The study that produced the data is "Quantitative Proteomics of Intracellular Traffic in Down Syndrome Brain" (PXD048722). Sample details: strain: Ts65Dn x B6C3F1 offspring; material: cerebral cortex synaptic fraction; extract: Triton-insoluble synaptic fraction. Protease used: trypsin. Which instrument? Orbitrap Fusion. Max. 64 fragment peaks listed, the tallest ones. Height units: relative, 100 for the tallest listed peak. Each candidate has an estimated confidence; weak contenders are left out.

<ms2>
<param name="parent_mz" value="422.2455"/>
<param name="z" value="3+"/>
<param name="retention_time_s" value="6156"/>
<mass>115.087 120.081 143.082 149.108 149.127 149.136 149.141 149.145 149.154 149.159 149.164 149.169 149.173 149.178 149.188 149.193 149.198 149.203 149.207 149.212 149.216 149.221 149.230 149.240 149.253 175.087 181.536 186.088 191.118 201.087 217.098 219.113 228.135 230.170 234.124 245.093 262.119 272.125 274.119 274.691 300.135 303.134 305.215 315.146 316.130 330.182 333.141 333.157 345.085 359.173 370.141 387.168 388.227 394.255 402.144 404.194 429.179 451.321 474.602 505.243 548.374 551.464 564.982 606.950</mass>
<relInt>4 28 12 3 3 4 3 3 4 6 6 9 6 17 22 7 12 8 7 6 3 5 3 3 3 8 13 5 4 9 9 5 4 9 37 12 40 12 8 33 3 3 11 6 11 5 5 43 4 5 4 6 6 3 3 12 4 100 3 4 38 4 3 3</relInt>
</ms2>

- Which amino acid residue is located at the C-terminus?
  Lysine (K).

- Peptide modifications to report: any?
  Yes. Modification entry: a TMTpro tag on K9.

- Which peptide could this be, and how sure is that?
  NFAAELAPK(+304.21), probability 98%

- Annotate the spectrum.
  451.321: y(1) +K(+304.21)
548.374: y(2) +P
274.691: y(2)^2
262.119: b(2) +NF
333.157: b(3) +A
404.194: b(4) +A
245.093: b(2)-NH3
315.146: b(3)-H2O
316.130: b(3)-NH3
387.168: b(4)-NH3
234.124: a(2)
115.087: internal AA-CO
143.082: internal AA
191.118: internal FA-CO
201.087: internal AE
219.113: internal FA
272.125: internal AAE
120.081: imm(F)
305.215: intact tag

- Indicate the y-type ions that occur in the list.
  y1 and y2.

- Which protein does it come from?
  Dehydrogenase/reductase SDR family member 4 (Dhrs4, Q99LB2), residues 196 to 204.

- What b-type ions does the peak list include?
  b2, b3 and b4.

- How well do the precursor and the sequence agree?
  The error is -0.1 ppm, given a calculated m/z of 422.2455.